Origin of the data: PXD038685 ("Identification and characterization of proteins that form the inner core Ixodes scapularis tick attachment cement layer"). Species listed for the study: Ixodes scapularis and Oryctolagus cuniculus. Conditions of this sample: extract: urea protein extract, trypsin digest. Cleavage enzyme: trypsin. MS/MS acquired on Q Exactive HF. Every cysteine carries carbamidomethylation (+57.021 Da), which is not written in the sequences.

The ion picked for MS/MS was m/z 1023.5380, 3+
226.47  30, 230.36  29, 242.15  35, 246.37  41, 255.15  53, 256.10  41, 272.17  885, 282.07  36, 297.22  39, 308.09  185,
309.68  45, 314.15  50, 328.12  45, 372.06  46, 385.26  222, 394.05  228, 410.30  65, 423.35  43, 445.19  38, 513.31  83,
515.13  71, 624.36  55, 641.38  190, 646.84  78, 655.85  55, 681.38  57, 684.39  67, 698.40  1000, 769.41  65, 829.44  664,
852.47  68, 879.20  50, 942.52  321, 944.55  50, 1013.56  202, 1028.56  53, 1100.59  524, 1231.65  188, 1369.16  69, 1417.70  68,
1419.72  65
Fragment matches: 272.17 is y2 +PR; 385.26 is y3 +L; 513.31 is y4 +Q; 641.38 is y5 +Q; 698.40 is y6 +G; 829.44 is y7 +M; 942.52 is y8 +I; 1013.56 is y9 +A; 1100.59 is y10 +S; 1231.65 is y11 +M; 1417.70 is y12 +W; 242.15 is b3 +IAG; 684.39 is b6 +K(carb)RD; 852.47 is b8 +PA; 655.85 is b12^2; 255.15 is y2-17; 681.38 is y6-17; 646.84 is b12-18^2; 314.15 is internal GQQ; 445.19 is internal MGQQ
Interpretation: IAGK(carb)RDPALEESILDWMSAIMGQQLPR
Match probability: 0.75
Also possible: (carb)-IAGKRDPALEESILDWMSAIMGQQLPR - 0.10